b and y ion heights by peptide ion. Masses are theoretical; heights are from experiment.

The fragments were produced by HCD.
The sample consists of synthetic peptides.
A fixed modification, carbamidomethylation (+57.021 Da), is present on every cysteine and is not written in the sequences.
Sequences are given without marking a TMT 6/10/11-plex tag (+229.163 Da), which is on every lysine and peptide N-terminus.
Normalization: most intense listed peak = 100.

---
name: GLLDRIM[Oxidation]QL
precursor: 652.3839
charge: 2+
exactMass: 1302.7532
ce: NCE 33
peaks:
  - [132.102, 2, "y1"]
  - [260.160, 20, "y2"]
  - [287.192, 17, "b1"]
  - [392.748, 41, "b5 2+"]
  - [400.276, 28, "b2"]
  - [407.196, 15, "y3"]
  - [449.290, 14, "b6 2+"]
  - [513.360, 21, "b3"]
  - [522.807, 24, "b7 2+"]
  - [586.837, 38, "b8 2+"]
  - [628.387, 100, "b4"]
  - [676.381, 38, "y5"]
  - [784.488, 4, "b5"]
  - [791.408, 5, "y6"]
  - [1017.576, 5, "y8"]
  - [1044.607, 3, "b7"]

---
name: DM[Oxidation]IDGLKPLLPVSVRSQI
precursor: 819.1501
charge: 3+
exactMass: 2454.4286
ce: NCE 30
peaks:
  - [624.357, 67, "b7 2+"]
  - [720.344, 33, "b4"]
  - [729.426, 17, "b9 2+"]
  - [785.968, 67, "b10 2+"]
  - [868.553, 100, "y14 2+"]
  - [885.515, 50, "y8"]
  - [1208.736, 33, "y11"]

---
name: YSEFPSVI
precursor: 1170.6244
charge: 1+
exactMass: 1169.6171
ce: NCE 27
peaks:
  - [393.234, 13, "b1"]
  - [415.255, 7, "y4"]
  - [480.266, 9, "b2"]
  - [562.324, 4, "y5"]
  - [609.308, 47, "b3"]
  - [756.377, 100, "b4"]
  - [853.429, 6, "b5"]
  - [940.461, 14, "b6"]
  - [1039.530, 33, "b7"]

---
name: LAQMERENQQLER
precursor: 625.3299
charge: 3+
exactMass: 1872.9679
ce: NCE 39
peaks:
  - [175.119, 100, "y1"]
  - [304.162, 13, "y2"]
  - [343.254, 27, "b1"]
  - [414.291, 32, "b2"]
  - [417.246, 14, "y3"]
  - [479.771, 11, "b6 2+"]
  - [536.778, 18, "y8 2+"]
  - [542.350, 54, "b3"]
  - [544.292, 6, "b7 2+"]
  - [545.304, 14, "y4"]
  - [601.313, 24, "b8 2+"]
  - [665.343, 30, "b9 2+"]
  - [666.820, 4, "y10 2+"]
  - [673.390, 28, "b4"]
  - [729.372, 40, "b10 2+"]
  - [730.849, 5, "y11 2+"]
  - [766.368, 21, "y12 2+"]
  - [785.914, 11, "b11 2+"]
  - [787.406, 18, "y6"]
  - [802.433, 13, "b5"]
  - [850.435, 22, "b12 2+"]
  - [916.448, 14, "y7"]
  - [1201.620, 2, "b8"]

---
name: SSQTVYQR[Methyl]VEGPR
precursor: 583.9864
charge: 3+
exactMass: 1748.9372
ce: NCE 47
peaks:
  - [165.100, 22, "y3 2+"]
  - [175.119, 63, "y1"]
  - [272.172, 11, "y2"]
  - [317.202, 29, "b1"]
  - [329.193, 85, "y3"]
  - [364.214, 5, "y6 2+"]
  - [404.234, 49, "b2"]
  - [428.243, 5, "y7 2+"]
  - [458.236, 22, "y4"]
  - [509.775, 5, "y8 2+"]
  - [532.293, 100, "b3"]
  - [557.304, 27, "y5"]
  - [559.309, 6, "y9 2+"]
  - [597.327, 14, "b8 2+"]
  - [609.833, 6, "y10 2+"]
  - [633.341, 90, "b4"]
  - [646.862, 2, "b9 2+"]
  - [673.862, 3, "y11 2+"]
  - [711.383, 7, "b10 2+"]
  - [717.378, 5, "y12 2+"]
  - [732.409, 33, "b5"]
  - [739.894, 4, "b11 2+"]
  - [788.420, 6, "b12 2+"]
  - [895.472, 8, "b6"]
  - [1023.531, 5, "b7"]
  - [1218.659, 1, "y10"]

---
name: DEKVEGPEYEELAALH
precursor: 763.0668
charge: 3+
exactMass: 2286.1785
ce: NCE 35
peaks:
  - [156.077, 100, "y1"]
  - [269.161, 17, "y2"]
  - [340.198, 5, "y3"]
  - [345.197, 6, "b1"]
  - [411.235, 3, "y4"]
  - [416.252, 3, "b3 2+"]
  - [465.787, 5, "b4 2+"]
  - [474.240, 2, "b2"]
  - [530.308, 14, "b5 2+"]
  - [558.819, 8, "b6 2+"]
  - [607.345, 2, "b7 2+"]
  - [671.866, 27, "b8 2+"]
  - [753.398, 15, "b9 2+"]
  - [817.919, 25, "b10 2+"]
  - [831.498, 1, "b3"]
  - [882.441, 52, "b11 2+"]
  - [938.983, 17, "b12 2+"]
  - [974.501, 13, "b13 2+"]
  - [1010.020, 5, "b14 2+"]
  - [1059.609, 2, "b5"]
  - [1066.562, 1, "b15 2+"]
  - [1116.630, 1, "b6"]

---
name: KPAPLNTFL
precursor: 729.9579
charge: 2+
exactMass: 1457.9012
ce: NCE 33
peaks:
  - [279.170, 8, "y2"]
  - [380.218, 2, "y3"]
  - [426.789, 3, "b4 2+"]
  - [483.331, 21, "b5 2+"]
  - [540.352, 55, "b6 2+"]
  - [587.428, 34, "b1"]
  - [590.876, 100, "b7 2+"]
  - [664.411, 45, "b8 2+"]
  - [704.398, 8, "y6"]
  - [755.518, 14, "b3"]
  - [872.488, 8, "y8"]
  - [965.655, 6, "b5"]
  - [1079.698, 7, "b6"]
  - [1180.745, 3, "b7"]

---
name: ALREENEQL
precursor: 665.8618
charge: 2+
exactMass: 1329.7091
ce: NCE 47
peaks:
  - [132.102, 28, "y1"]
  - [260.160, 4, "y2"]
  - [301.207, 100, "b1"]
  - [350.221, 15, "b4 2+"]
  - [414.291, 85, "b2"]
  - [414.742, 40, "b5 2+"]
  - [471.764, 33, "b6 2+"]
  - [536.285, 33, "b7 2+"]
  - [570.393, 5, "b3"]
  - [600.315, 10, "b8 2+"]
  - [699.435, 3, "b4"]
  - [828.478, 10, "b5"]
  - [917.432, 11, "y7"]
  - [942.521, 10, "b6"]
  - [1030.516, 5, "y8"]
  - [1071.563, 7, "b7"]

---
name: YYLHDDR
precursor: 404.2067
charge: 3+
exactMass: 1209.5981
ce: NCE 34
peaks:
  - [175.119, 47, "y1"]
  - [271.620, 48, "y4 2+"]
  - [290.146, 70, "y2"]
  - [328.162, 5, "y5 2+"]
  - [393.234, 87, "b1"]
  - [403.724, 2, "b4 2+"]
  - [405.173, 60, "y3"]
  - [409.693, 1, "y6 2+"]
  - [461.237, 3, "b5 2+"]
  - [518.750, 2, "b6 2+"]
  - [542.232, 43, "y4"]
  - [556.297, 100, "b2"]
  - [655.316, 6, "y5"]
  - [669.381, 31, "b3"]
  - [818.379, 4, "y6"]

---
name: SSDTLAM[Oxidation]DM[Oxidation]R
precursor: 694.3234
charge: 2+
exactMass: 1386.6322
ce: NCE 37
peaks:
  - [175.119, 34, "y1"]
  - [317.202, 21, "b1"]
  - [322.154, 86, "y2"]
  - [404.234, 10, "b2"]
  - [437.181, 3, "y3"]
  - [519.261, 100, "b3"]
  - [620.309, 45, "b4"]
  - [733.393, 62, "b5"]
  - [804.430, 66, "b6"]
  - [951.465, 7, "b7"]
  - [1066.492, 31, "b8"]